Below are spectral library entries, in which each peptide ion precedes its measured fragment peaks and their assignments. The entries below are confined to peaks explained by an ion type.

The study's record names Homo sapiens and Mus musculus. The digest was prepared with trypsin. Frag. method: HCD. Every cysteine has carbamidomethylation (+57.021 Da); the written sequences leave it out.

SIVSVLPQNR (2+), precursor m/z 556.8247
112.087;0.02 <imm. R-NH3>
158.093;0.03 <y1-NH3>
159.112;0.06 <int. VS-CO>
169.097;0.03 <int. VS-H2O>
173.128;0.96 <a2>
175.119;0.16 <y1>
183.112;0.03 <b2-H2O>
185.165;0.12 <int. IV-CO>
187.108;0.13 <int. VS>
201.123;0.72 <b2>
213.160;0.06 <int. IV>
226.119;0.04 <int. PQ>
268.166;0.13 <int. VSV-H2O>
282.181;0.03 <b3-H2O>
286.177;0.05 <int. VSV>
289.161;0.02 <y2>
300.192;0.14 <b3>
314.182;0.03 <y5++>
369.213;0.19 <b4-H2O>
387.224;0.05 <b4>
468.284;0.08 <b5-H2O>
497.246;0.11 <y4-NH3>
514.273;0.85 <y4>
610.328;0.04 <y5-NH3>
627.358;0.55 <y5>
726.427;0.29 <y6>
813.458;1.00 <y7>
912.527;0.66 <y8>
Confidence in the match: secure

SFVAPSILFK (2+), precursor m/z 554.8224
120.081;0.50 <imm. F>
129.102;0.26 <y1-H2O>
130.086;0.08 <y1-NH3>
143.117;0.10 <int. VA-CO>
147.112;0.14 <y1>
169.097;0.03 <int. AP>
171.113;0.07 <int. VA>
173.128;0.05 <int. SI-CO>
183.113;0.02 <int. SI-H2O>
185.092;0.05 <int. PS>
199.180;0.08 <int. IL-CO>
201.123;0.09 <int. SI>
207.113;1.00 <a2>
227.176;0.03 <int. IL>
235.107;0.58 <b2>
280.167;0.04 <int. PSI-H2O>
294.182;0.09 <y2>
298.177;0.10 <int. PSI>
334.176;0.18 <b3>
352.720;0.14 <y6++>
369.212;0.04 <int. APSI>
407.266;0.08 <y3>
411.262;0.10 <int. PSIL>
520.353;0.03 <y4>
558.329;0.03 <int. PSILF>
607.384;0.04 <y5>
704.434;0.44 <y6>
775.471;0.42 <y7>
874.541;0.39 <y8>
Confidence in the match: secure